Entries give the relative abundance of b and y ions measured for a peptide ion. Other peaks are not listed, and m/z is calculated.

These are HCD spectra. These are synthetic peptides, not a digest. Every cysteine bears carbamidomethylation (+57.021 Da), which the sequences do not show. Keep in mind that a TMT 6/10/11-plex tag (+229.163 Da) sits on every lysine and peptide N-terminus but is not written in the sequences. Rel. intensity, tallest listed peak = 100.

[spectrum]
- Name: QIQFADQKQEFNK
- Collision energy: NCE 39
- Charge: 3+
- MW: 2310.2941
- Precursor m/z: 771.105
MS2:
120.081[3%] Imm-F; 358.229[100%] b1; 376.276[26%] y1; 471.313[35%] b2; 490.319[18%] y2;
599.371[34%] b3; 626.377[7%] y6(2+); 637.387[24%] y3; 690.406[35%] y7(2+); 709.414[7%] b8(2+);
746.440[13%] b4; 747.919[5%] y8(2+); 766.430[13%] y4; 773.443[6%] b9(2+); 783.438[5%] y9(2+);
817.477[9%] b5; 837.964[9%] b10(2+); 856.972[7%] y10(2+); 894.488[11%] y5; 911.499[3%] b11(2+);
921.002[6%] y11(2+); 932.504[29%] b6; 968.520[3%] b12(2+); 977.544[10%] y12(2+); 1060.562[5%] b7;
1251.746[2%] y6

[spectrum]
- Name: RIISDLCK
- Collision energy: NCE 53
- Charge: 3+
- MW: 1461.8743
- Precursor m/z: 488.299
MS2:
193.639[100%] b1(2+); 250.181[11%] b2(2+); 306.723[6%] b3(2+); 325.199[6%] y3(2+); 350.239[14%] b4(2+);
376.276[55%] y1; 386.271[39%] b1; 407.753[65%] b5(2+); 499.355[8%] b2; 536.306[32%] y2;
612.439[3%] b3; 649.390[5%] y3; 699.471[5%] b4; 764.417[1%] y4; 814.498[20%] b5;
851.449[2%] y5

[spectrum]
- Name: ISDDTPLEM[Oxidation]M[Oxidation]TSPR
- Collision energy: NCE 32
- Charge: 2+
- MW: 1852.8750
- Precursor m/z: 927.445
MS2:
175.119[4%] y1; 272.172[13%] y2; 343.254[43%] b1; 359.204[15%] y3; 430.286[11%] b2;
460.251[7%] y4; 545.313[58%] b3; 607.287[3%] y5; 660.340[100%] b4; 754.322[4%] y6;
761.388[35%] b5; 858.441[2%] b6; 971.525[13%] b7; 1093.502[5%] y9; 1100.567[24%] b8;
1194.549[11%] y10; 1247.603[3%] b9; 1309.576[6%] y11; 1394.638[1%] b10; 1424.603[1%] y12;
1511.635[5%] y13

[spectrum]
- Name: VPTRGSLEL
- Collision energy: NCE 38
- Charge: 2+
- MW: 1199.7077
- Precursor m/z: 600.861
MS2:
132.102[8%] y1; 261.145[4%] y2; 329.239[100%] b1; 342.224[15%] b4(2+); 370.734[5%] b5(2+);
374.229[1%] y3; 414.250[7%] b6(2+); 470.793[8%] b7(2+); 527.339[8%] b3; 535.314[36%] b8(2+);
674.383[2%] y6; 775.431[2%] y7; 827.494[1%] b6; 872.484[72%] y8

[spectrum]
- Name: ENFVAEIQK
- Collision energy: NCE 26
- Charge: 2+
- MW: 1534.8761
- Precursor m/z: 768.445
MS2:
359.213[54%] b1; 376.276[77%] y1; 473.256[10%] b2; 504.334[57%] y2; 617.418[71%] y3;
620.324[56%] b3; 719.393[83%] b4; 746.461[32%] y4; 790.430[33%] b5; 817.498[100%] y5;
916.567[48%] y6; 919.472[78%] b6; 1032.556[46%] b7; 1063.635[16%] y7; 1160.615[60%] b8;
1177.678[55%] y8